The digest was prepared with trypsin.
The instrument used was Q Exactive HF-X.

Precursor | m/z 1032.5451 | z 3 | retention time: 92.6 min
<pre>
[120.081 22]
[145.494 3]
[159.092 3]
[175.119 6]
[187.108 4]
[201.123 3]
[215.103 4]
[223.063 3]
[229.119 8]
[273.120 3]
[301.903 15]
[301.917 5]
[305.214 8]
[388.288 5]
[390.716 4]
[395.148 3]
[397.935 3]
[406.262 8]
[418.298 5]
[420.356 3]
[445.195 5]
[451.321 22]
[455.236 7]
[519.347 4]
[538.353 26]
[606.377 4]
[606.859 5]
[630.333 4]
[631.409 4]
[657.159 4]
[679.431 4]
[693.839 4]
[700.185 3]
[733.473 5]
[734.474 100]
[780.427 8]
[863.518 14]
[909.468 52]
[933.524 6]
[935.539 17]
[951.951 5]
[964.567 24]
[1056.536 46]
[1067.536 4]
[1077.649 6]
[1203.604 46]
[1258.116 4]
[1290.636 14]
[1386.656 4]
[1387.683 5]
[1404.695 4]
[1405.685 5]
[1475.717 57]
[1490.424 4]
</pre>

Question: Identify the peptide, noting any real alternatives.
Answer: (tmtpro)-TTC(cam)LEFFSNATDVEVLTEPVSK(tmtpro), probability 99%

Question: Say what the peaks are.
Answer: 120.08 F immonium, 187.11 int VS, 201.12 int VE-CO, 215.10 int DV, 229.12 int VE, 273.12 int SNA, 305.21 tag ion, 406.26 b1+, 445.20 int TDVE, 451.32 y1+, 538.35 y2+, 734.47 y4+, 780.43 b4+, 863.52 y5+, 909.47 b5+, 964.57 y6+, 1056.54 b6+, 1077.65 y7+, 1203.60 b7+, 1290.64 b8+, 1475.72 b10+

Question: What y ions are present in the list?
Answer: y1, y2, y4, y5, y6 and y7.

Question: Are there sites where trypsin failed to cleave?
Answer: No missed sites.

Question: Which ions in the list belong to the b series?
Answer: b1, b4, b5, b6, b7, b8 and b10.